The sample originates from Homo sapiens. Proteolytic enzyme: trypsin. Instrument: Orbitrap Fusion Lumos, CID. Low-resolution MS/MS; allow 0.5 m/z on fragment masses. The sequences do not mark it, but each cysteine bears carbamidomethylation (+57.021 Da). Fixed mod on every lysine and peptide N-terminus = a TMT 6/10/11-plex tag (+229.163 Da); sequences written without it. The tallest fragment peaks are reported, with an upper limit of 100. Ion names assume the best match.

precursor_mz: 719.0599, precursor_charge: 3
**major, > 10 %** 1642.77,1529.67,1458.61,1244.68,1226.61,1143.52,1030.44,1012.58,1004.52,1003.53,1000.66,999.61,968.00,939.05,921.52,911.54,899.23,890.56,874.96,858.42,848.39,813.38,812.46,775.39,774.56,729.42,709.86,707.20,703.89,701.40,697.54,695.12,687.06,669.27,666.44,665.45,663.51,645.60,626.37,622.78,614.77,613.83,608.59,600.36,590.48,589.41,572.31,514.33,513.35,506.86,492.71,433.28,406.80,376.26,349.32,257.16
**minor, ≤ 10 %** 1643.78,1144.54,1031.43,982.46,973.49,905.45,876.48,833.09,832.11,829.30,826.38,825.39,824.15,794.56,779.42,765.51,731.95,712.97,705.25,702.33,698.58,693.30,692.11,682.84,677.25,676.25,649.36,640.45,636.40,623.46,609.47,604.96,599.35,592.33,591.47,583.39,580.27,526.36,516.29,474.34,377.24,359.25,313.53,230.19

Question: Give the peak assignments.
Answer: 257.16 (y2 2+), 349.32 (y4 2+), 376.26 (y1), 377.24 (y1 isotope), 406.80 (y5 2+), 433.28 (y10 3+), 506.86 (y7 2+ or b7-H2O 2+), 513.35 (y2), 514.33 (y2 isotope), 572.31 (a3 or b8 2+), 600.36 (b3), 613.83 (b9-H2O 2+), 622.78 (b9 2+), 626.37 (y3), 640.45 (y10-H2O 2+), 649.36 (y10 2+), 663.51 (b10-H2O 2+), 697.54 (y4), 698.58 (y4 isotope), 701.40 (a4), 729.42 (b4), 765.51 (b12 2+), 794.56 (y5-H2O), 812.46 (y5), 813.38 (y5 isotope), 858.42 (b5), 890.56 (b14 2+), 899.23 (y14 2+), 911.54 (y6), 973.49 (b6), 1012.58 (y7), 1030.44 (b7), 1031.43 (b7 isotope), 1143.52 (b8), 1144.54 (b8 isotope), 1226.61 (b9-H2O), 1244.68 (b9), 1458.61 (b11), 1529.67 (b12), 1642.77 (b13), 1643.78 (b13 isotope)

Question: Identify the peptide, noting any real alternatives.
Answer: ELQEES[Formyl]GLTVDALHK
Estimated confidence: 90%

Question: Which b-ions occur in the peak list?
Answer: b3, b4, b5, b6, b7, b8, b9, b11, b12, b13 and b14.